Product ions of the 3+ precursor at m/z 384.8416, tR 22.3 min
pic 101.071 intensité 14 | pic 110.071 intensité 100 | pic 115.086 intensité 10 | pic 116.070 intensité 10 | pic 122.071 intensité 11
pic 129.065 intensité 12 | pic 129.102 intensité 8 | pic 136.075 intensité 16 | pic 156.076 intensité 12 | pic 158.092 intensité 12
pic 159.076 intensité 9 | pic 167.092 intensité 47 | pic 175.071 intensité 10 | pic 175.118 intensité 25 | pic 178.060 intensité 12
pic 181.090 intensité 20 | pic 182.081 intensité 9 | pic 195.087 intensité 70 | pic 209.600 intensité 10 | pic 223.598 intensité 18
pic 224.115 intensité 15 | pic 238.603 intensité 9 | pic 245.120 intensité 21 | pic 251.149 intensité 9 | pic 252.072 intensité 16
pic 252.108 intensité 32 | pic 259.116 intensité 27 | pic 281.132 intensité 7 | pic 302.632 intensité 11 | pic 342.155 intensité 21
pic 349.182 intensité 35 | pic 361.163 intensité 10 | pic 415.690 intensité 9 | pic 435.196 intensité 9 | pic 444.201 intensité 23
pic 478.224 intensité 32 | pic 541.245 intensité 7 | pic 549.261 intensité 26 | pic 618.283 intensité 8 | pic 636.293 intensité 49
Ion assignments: y1 (175.118), y3 (349.182), y4 (478.224), y5 (549.261), y6 (636.293), y7^2 (415.690), y8^2 (444.201), y9^3 (342.155), y10^2 (541.245), y10^3 (361.163), b2 (129.065), b5^2 (259.116), b6^2 (302.632), y1-17 (158.092), y6-18 (618.283), y8-18^2 (435.196), a2 (101.071), internal-SA (159.076), internal-GH-28 (167.092), internal-SS (175.071), internal-GH (195.087), internal-GH[Carbamidomethyl]-28 (224.115), internal-GH[Carbamidomethyl] (252.108), Imm-H (110.071)
Rank 1: AGHGH[Carbamidomethyl]SAESSR 80%; or AGH[Carbamidomethyl]GHSAESSR 10%
Positional isomers that this scan does not fully resolve.
Protein's organism: Homo sapiens
Measured neutral mass: 1151.503 Da

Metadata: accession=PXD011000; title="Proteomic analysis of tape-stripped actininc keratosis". The sample was taken from Homo sapiens. Sample conditions: material: tape-stripped skin stratum corneum; clinical group: normal skin. enzyme=trypsin. Fragmentation by HCD; spectra measured on Q Exactive.